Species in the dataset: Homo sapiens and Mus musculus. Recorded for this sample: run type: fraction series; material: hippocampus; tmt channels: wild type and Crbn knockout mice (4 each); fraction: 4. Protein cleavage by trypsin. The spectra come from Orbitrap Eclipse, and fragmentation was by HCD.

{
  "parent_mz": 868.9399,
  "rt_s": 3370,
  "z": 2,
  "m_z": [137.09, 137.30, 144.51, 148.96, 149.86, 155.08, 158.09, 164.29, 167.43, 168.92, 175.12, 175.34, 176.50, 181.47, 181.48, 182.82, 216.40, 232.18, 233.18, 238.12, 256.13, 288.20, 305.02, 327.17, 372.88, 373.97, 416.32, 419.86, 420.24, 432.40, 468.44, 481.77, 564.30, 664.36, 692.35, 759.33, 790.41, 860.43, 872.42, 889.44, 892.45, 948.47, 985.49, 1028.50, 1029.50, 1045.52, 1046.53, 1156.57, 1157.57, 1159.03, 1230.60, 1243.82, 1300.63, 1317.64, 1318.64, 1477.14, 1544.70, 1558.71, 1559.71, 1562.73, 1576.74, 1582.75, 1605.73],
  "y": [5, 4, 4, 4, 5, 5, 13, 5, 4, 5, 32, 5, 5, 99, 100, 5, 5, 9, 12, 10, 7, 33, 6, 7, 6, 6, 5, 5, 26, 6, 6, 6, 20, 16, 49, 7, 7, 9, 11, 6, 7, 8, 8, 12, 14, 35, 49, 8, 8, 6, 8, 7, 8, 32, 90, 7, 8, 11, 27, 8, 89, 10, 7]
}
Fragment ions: 692.35 [b4] | 1045.52 [y10] | 288.20 [y2] | 1317.64 [y13] | 175.12 [y1] | 420.24 [b1] | 564.30 [b3] | 664.36 [a4] | 1029.50 [y10-NH3 13C] | 158.09 [y1-NH3] | 1028.50 [y10-NH3] | 238.12 [internal PGT-H2O] | 860.43 [p-NH3^2+] | 1230.60 [y12] | 948.47 [y9] | 790.41 [y7] | 327.17 [internal PGTA] | 256.13 [internal PGT]
Putative IDs:
- [TMTpro]-DSGQPGTASSQELR (confidence 99%)
Modifications: a TMTpro tag on the N-terminus
Explained intensity: 32%
Bond coverage: 8 of 13
Source protein: Leucine-rich repeats and immunoglobulin-like domains protein 1 (Lrig1, P70193)
Location: 948-961
Taxon: Mus musculus
Observed mass: 1735.865 Da